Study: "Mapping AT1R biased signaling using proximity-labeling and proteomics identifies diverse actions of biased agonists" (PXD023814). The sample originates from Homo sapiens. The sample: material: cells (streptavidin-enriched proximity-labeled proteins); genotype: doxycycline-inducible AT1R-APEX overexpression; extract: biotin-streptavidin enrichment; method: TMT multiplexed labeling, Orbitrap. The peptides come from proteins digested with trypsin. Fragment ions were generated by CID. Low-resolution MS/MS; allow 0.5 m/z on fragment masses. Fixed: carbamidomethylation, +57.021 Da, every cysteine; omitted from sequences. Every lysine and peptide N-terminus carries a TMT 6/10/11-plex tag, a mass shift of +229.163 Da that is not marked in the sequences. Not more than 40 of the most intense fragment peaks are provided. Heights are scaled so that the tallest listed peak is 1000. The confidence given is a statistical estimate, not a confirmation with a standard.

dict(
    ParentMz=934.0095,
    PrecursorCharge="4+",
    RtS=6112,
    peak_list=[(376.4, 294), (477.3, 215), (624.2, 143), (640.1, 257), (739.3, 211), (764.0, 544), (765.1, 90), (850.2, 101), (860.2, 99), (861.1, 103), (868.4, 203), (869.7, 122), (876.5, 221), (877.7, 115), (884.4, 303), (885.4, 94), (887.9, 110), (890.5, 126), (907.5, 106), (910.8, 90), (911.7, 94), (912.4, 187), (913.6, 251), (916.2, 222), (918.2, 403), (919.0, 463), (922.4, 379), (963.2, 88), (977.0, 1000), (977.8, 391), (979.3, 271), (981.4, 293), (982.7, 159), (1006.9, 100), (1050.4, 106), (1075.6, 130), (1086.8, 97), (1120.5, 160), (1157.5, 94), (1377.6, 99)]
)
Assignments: 477.3 y2 +TK; 624.2 y3 +F; 739.3 y4 +D; 868.4 y5 +E; 981.4 y6 +L; 764.0 b11²⁺; 977.0 b15²⁺
Peptide call: GAPEAIAGLCKPETVPVDFQNVLEDFTK [90%]
Mods: only the fixed ones
Error: +1.0 ppm
Intensity explained: 31%
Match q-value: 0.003
Residues whose order the peaks leave open: G1-K11, P12-V15, P16-V22, T27-K28